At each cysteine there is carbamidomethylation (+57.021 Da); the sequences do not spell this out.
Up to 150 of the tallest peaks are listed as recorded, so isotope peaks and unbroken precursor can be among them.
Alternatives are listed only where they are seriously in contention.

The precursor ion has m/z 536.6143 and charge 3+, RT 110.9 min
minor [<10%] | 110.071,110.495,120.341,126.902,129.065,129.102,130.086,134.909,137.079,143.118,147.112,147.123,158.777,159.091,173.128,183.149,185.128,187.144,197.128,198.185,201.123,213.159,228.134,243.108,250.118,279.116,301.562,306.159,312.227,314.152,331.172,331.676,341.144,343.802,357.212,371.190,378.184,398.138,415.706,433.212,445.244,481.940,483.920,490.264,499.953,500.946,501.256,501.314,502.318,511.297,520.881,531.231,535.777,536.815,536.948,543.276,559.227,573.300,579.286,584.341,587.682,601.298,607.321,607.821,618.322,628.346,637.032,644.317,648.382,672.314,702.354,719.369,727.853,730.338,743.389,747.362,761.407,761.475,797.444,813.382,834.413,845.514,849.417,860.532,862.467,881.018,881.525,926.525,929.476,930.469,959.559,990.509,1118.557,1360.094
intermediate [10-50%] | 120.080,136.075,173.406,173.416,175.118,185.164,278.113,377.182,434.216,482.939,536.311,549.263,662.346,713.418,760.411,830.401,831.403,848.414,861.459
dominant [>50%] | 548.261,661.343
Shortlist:
1. YNVLGAETVLNQMR [99%]
PTMs: none
Formula: C69H114N20O22S
Mass error: +4.6 ppm
Source protein: Heterogeneous nuclear ribonucleoprotein U-like protein 2 (HNRNPUL2, Q1KMD3)
Residues: 481-494
Taxon: Homo sapiens
Order not fixed by the main ion series: Y1-N2, G5-A6
Ion assignments:
129.065 internal GA
136.075 imm Y
137.079 imm Y M+1
173.128 internal TV-CO
175.118 y1
185.164 internal VL-CO
201.123 internal TV
213.159 internal VL
228.134 internal LN
243.108 internal NQ
250.118 a2
278.113 b2
279.116 b2 M+1
306.159 y2
331.172 y5²⁺
371.190 internal LGAE
377.182 b3
378.184 b3 M+1
434.216 y3
490.264 b4
531.231 y4-NH3
548.261 y4
549.263 y4 M+1
601.298 b6-NH3
607.321 y11-H2O²⁺
607.821 y11-H2O²⁺ M+1
618.322 b6
644.317 y5-NH3
661.343 y5
662.346 y5 M+1
719.369 a7
730.338 b7-NH3
743.389 y6-NH3
747.362 b7
760.411 y6
761.407 y6 M+1
830.401 b8-H2O
831.403 b8-H2O M+1
848.414 b8
849.417 b8 M+1
861.459 y7
862.467 y7 M+1
929.476 b9-H2O
990.509 y8
1118.557 y10

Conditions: The sample was taken from Homo sapiens. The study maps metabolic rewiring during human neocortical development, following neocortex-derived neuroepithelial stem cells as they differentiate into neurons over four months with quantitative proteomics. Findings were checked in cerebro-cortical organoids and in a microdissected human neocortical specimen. Proteins were digested with trypsin. The fragmentation method was HCD, and the measurements were made on Orbitrap Fusion.